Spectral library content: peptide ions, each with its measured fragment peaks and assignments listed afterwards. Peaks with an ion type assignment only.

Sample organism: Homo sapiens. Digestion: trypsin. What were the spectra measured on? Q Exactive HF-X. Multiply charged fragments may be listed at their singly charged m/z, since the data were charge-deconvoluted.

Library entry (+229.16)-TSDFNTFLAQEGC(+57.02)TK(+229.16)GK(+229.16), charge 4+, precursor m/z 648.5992
mz:101.071 relInt:7 id:imm Q / mz:102.055 relInt:4 id:imm E / mz:120.081 relInt:100 id:imm F / mz:200.104 relInt:8 id:internal AQ / mz:230.171 relInt:52 id:tag ion
mz:233.166 relInt:4 id:internal FL-28 / mz:261.161 relInt:3 id:internal FL / mz:331.219 relInt:5 id:b1 / mz:376.277 relInt:14 id:y1 / mz:418.252 relInt:3 id:b2
mz:433.299 relInt:21 id:y2 / mz:533.279 relInt:51 id:b3 / mz:652.353 relInt:4 id:a4 / mz:680.348 relInt:27 id:b4 / mz:766.396 relInt:4 id:a5
mz:790.557 relInt:10 id:y3 / mz:794.391 relInt:36 id:b5 / mz:867.445 relInt:9 id:a6 / mz:877.428 relInt:54 id:b6-18 / mz:891.606 relInt:14 id:y4
mz:895.439 relInt:48 id:b6 / mz:1014.514 relInt:6 id:a7 / mz:1024.495 relInt:9 id:b7-18 / mz:1042.508 relInt:14 id:b7 / mz:1051.635 relInt:9 id:y5
mz:1108.658 relInt:63 id:y6 / mz:1155.592 relInt:3 id:b8 / mz:1219.691 relInt:8 id:y7-18 / mz:1237.702 relInt:40 id:y7 / mz:1347.748 relInt:5 id:y8-18
mz:1348.733 relInt:20 id:y8-17 / mz:1365.761 relInt:31 id:y8 / mz:1419.774 relInt:4 id:y9-17 / mz:1436.798 relInt:56 id:y9 / mz:1549.883 relInt:25 id:y10
How sure: 99%